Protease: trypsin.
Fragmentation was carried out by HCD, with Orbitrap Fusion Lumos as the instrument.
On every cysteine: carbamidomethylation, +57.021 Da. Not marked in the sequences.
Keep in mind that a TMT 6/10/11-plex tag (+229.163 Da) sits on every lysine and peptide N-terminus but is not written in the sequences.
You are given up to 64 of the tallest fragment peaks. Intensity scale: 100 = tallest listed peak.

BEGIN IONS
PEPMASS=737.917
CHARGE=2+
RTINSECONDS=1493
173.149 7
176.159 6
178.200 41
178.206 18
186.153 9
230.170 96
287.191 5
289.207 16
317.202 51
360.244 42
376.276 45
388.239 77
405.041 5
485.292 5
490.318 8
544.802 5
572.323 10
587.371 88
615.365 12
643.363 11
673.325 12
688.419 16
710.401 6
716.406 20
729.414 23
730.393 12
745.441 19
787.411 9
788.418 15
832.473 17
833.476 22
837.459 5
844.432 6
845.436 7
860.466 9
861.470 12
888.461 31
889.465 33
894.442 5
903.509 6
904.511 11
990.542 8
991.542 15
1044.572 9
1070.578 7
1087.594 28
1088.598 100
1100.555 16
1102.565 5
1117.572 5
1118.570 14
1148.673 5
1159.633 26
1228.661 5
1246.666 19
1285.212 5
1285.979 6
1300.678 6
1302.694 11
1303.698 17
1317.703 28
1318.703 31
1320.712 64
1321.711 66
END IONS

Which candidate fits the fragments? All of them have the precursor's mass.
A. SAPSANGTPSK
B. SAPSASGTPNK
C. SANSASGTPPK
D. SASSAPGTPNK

The answer is B. The number of matched b and y ions is 10 for A, 17 for B, 4 for C and 11 for D.

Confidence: 0.99
Identified fragments:
| m/z | ion |
|---|---|
| 376.28 | y1 |
| 490.32 | y2 |
| 587.37 | y3 |
| 688.42 | y4 |
| 745.44 | y5 |
| 832.47 | y6 |
| 903.51 | y7 |
| 990.54 | y8 |
| 1087.59 | y9 |
| 317.20 | b1 |
| 388.24 | b2 |
| 485.29 | b3 |
| 572.32 | b4 |
| 643.36 | b5 |
| 730.39 | b6 |
| 787.41 | b7 |
| 888.46 | b8 |
| 289.21 | a1 |
| 360.24 | a2 |
| 615.37 | a5 |
| 860.47 | a8 |
| 230.17 | intact tag |
| 889.47 | b8 M+1 |